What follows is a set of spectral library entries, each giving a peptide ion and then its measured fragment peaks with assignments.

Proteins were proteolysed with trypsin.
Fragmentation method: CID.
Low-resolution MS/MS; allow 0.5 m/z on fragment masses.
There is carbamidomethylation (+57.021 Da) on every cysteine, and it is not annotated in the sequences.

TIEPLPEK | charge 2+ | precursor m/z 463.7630
147.17 : 3 (y1)
162.20 : 2
187.15 : 30 (a2)
197.17 : 2
201.17 : 1
207.14 : 31
208.14 : 14
209.23 : 3
215.13 : 22 (b2)
226.14 : 2
233.26 : 2
235.10 : 16
236.15 : 7
237.16 : 2
249.72 : 4
251.25 : 1
262.20 : 2
294.36 : 2
297.41 : 4
306.37 : 15
307.28 : 2
314.60 : 1
315.60 : 1
318.41 : 1
322.25 : 1
325.39 : 2
326.26 : 2 (b3-H2O)
335.08 : 2
337.35 : 1
373.33 : 7 (y3)
375.36 : 2
480.33 : 3
481.46 : 2
482.34 : 2
489.30 : 4
490.29 : 4
491.21 : 2
492.16 : 2
498.38 : 8
499.48 : 3
508.11 : 5
508.97 : 3
510.21 : 2
510.81 : 3
514.80 : 2
516.95 : 5
525.94 : 10
527.44 : 1
542.16 : 2
543.49 : 2
546.32 : 2
547.35 : 4
554.50 : 2
556.55 : 5
563.72 : 2
564.47 : 11
565.31 : 5
565.93 : 2
573.50 : 10
574.43 : 3
581.86 : 5
583.35 : 42 (y5)
584.11 : 3
589.66 : 3
590.52 : 2
598.65 : 2
600.50 : 2
602.51 : 2
604.41 : 2
611.43 : 6
612.58 : 4
613.45 : 2
618.31 : 5
619.38 : 9
620.62 : 8
621.60 : 4
630.09 : 17
631.08 : 6
646.32 : 2
648.47 : 2
663.37 : 3
664.34 : 5
665.30 : 2
689.39 : 32
690.40 : 79
691.39 : 37
692.39 : 7
694.42 : 10 (y6-H2O)
710.39 : 2
712.40 : 100 (y6)
713.13 : 5
726.45 : 6
727.54 : 1
761.44 : 2
778.40 : 12
779.45 : 5
780.43 : 2
825.49 : 3 (y7)
860.48 : 2
891.59 : 1
Conf.: 90%